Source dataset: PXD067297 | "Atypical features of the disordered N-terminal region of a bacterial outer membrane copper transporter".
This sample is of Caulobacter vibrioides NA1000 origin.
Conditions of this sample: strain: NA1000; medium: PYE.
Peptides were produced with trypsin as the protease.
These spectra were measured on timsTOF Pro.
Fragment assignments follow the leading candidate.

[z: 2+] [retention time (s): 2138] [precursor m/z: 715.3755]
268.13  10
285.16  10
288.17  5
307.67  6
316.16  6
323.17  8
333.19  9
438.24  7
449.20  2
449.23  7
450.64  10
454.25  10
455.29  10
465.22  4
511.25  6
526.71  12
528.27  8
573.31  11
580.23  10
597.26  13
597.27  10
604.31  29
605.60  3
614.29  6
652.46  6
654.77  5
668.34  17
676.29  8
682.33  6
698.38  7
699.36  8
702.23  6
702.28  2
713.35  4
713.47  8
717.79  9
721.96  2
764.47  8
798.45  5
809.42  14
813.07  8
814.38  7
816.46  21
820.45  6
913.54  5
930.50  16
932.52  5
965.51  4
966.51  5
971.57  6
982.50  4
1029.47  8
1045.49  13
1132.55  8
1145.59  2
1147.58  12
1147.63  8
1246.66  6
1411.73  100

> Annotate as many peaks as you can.
268.13 is b3-NH3 | 285.16 is b3 | 316.16 is y2-NH3 | 333.19 is y2 | 573.31 is y10++ | 597.26 is b6-NH3 | 604.31 is y5 | 614.29 is b6 | 713.35 is b7 | 798.45 is y7-H2O | 809.42 is b8-NH3 | 816.46 is y7 | 930.50 is y8 | 965.51 is b10-NH3 | 1145.59 is y10

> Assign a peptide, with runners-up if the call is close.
{"QGVSQNVLGVDWK": "secure"}

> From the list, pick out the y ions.
y2, y5, y7, y8 and y10.

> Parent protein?
Outer membrane protein (CCNA_03609, A0A0H3CCM9), residues 362 to 374.